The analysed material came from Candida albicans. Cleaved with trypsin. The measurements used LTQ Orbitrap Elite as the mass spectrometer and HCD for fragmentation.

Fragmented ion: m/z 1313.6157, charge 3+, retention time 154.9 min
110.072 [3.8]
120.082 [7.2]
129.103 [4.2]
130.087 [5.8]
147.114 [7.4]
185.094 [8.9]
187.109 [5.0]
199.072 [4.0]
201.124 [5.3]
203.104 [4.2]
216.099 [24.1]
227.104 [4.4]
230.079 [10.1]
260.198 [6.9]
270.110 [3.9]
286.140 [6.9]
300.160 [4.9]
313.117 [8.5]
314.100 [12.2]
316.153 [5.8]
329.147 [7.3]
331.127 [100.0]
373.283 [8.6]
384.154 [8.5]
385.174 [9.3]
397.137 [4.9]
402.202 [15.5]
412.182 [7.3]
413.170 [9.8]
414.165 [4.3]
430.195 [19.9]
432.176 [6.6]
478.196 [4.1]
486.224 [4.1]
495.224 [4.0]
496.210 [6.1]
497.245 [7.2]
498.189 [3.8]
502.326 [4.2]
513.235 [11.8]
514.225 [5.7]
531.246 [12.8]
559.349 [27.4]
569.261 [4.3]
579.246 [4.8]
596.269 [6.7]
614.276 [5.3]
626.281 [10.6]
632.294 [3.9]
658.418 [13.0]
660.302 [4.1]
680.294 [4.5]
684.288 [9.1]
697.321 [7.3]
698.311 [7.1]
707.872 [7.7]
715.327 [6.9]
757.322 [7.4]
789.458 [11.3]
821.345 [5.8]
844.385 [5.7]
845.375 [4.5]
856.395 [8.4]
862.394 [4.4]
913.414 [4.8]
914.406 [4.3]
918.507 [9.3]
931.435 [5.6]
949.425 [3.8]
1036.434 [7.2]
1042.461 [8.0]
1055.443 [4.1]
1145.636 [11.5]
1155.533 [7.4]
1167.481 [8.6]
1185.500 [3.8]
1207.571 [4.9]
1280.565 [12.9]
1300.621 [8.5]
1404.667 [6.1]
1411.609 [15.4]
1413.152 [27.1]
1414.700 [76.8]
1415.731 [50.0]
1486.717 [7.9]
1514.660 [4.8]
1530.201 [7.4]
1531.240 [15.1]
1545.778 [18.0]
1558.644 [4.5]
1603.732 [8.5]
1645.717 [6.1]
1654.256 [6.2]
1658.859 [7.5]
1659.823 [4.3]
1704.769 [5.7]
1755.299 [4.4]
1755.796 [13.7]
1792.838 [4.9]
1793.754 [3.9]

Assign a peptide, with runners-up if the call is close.
* TNDVTTTFSFPEGEGVDHSQMIMPGDNIEMVGELIK 99%

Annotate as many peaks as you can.
147.11 is y1; 260.20 is y2; 373.28 is y3; 502.33 is y4; 559.35 is y5; 658.42 is y6; 789.46 is y7; 918.51 is y8; 1145.64 is y10; 707.87 is y13++; 1545.78 is y14; 1658.86 is y15; 1413.15 is y26++; 1486.72 is y27++; 1530.20 is y28++; 1603.73 is y29++; 1654.26 is y30++; 1755.30 is y32++; 216.10 is b2; 331.13 is b3; 430.20 is b4; 531.25 is b5; 632.29 is b6; 129.10 is y1-H2O; 130.09 is y1-NH3; 1404.67 is y26-NH3++; 199.07 is b2-NH3; 313.12 is b3-H2O; 314.10 is b3-NH3; 412.18 is b4-H2O; 413.17 is b4-NH3; 513.24 is b5-H2O; 514.23 is b5-NH3; 614.28 is b6-H2O; 715.33 is b7-H2O; 862.39 is b8-H2O; 949.43 is b9-H2O; 402.20 is a4; 185.09 is int. TT-H2O; 201.12 is int. VT; 203.10 is int. TT; 227.10 is int. PE; 230.08 is int. ND; 270.11 is int. PGD; 286.14 is int. EGV; 316.15 is int. DVT; 329.15 is int. NDV; 384.15 is int. PGDN; 569.26 is int. PEGEGV; 626.28 is int. PGDNIE; 110.07 is immonium H; 120.08 is immonium F; 1755.80 is y32++ M+1